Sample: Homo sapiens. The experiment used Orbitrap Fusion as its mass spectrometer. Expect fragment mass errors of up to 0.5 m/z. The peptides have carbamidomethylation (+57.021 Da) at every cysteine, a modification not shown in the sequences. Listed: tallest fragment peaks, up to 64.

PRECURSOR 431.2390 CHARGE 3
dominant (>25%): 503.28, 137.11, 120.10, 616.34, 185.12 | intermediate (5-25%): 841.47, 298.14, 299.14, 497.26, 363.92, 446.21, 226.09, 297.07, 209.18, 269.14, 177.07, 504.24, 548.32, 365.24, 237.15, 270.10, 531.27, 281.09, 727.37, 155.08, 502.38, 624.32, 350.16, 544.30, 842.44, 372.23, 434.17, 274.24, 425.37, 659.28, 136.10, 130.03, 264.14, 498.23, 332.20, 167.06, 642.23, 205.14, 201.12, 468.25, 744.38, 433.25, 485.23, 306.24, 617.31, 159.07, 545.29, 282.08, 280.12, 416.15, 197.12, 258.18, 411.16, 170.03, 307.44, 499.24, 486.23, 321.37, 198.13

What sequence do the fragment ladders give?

Converting the precursor at m/z 431.2390 (3+) to neutral mass gives 1290.695 Da.

y fragments, read from the C-terminus, starting with one water and one proton (19.018):
y? 185.12: +166.10 = a stretch that the mass alone does not identify
y? 299.14: +114.02 = N
y? 446.21: +147.07 = F
y? 503.28: +57.07 = G
y? 616.34: +113.06 = L/I
y? 744.38: +128.04 = K/Q
y? 841.47: +97.09 = P
Remaining mass between the last y ion and MH+: 450.23 = a stretch that the mass alone does not identify

The steps fix [gap 450.23]P(K/Q)LGFN[gap 166.10], where a mass stands for residues that they leave open. Read L as L or I.

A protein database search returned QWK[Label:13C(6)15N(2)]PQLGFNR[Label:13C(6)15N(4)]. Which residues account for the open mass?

450.23 = QWK[Label:13C(6)15N(2)] (calculated 450.247)
166.10 = R[Label:13C(6)15N(4)] (calculated 166.109)
Calculated mass 1290.695 Da; observed 1290.695 Da.

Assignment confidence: confident
Peak identities:
y4	503.28
F immonium	120.10
y5	616.34
y1	185.12
y7	841.47
b2-NH3	298.14
y2	299.14
b8++	497.26
y3	446.21
b3++	226.09
b2-H2O	297.07
y4 iso1	504.24
b4	548.32
b4-NH3	531.27
y6-NH3	727.37
y7 iso1	842.44
prec-H2O+++	425.37
y1-H2O	167.06
y6	744.38
b3-H2O	433.25
y4-H2O	485.23
y5 iso1	617.31
W immonium	159.07